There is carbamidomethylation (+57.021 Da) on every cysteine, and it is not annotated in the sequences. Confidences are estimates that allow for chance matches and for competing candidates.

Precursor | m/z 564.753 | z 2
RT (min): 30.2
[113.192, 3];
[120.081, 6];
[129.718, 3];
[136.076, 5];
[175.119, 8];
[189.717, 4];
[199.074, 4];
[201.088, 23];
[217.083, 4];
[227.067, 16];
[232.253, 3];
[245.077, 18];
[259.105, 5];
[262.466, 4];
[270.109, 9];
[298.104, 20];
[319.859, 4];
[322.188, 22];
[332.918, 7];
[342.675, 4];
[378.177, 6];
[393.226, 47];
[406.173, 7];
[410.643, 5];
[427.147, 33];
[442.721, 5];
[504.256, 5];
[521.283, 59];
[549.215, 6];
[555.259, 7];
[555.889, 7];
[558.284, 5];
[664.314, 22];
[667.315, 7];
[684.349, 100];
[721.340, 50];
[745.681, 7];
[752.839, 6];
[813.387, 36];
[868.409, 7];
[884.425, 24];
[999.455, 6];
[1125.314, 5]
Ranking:
1) EDAEYQAFR (99%)
Modifications: none | Theoretical neutral mass: 1127.4884 Da | Species: Homo sapiens | Measured neutral mass: 1127.491 Da | Order taken from the database: none
Assigned peaks: 175.12 (y(1)) | 322.19 (y(2)) | 393.23 (y(3)) | 521.28 (y(4)) | 684.35 (y(5)) | 342.68 (y(5) 2+) | 813.39 (y(6)) | 884.43 (y(7)) | 442.72 (y(7) 2+) | 999.46 (y(8)) | 245.08 (b(2)) | 504.26 (y(4)-NH3) | 667.32 (y(5)-NH3) | 227.07 (b(2)-H2O) | 298.10 (b(3)-H2O) | 427.15 (b(4)-H2O) | 217.08 (a(2)) | 201.09 (int. AE) | 120.08 (imm F) | 136.08 (imm Y)

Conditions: Sample origin: Homo sapiens. Fragmentation was done with HCD.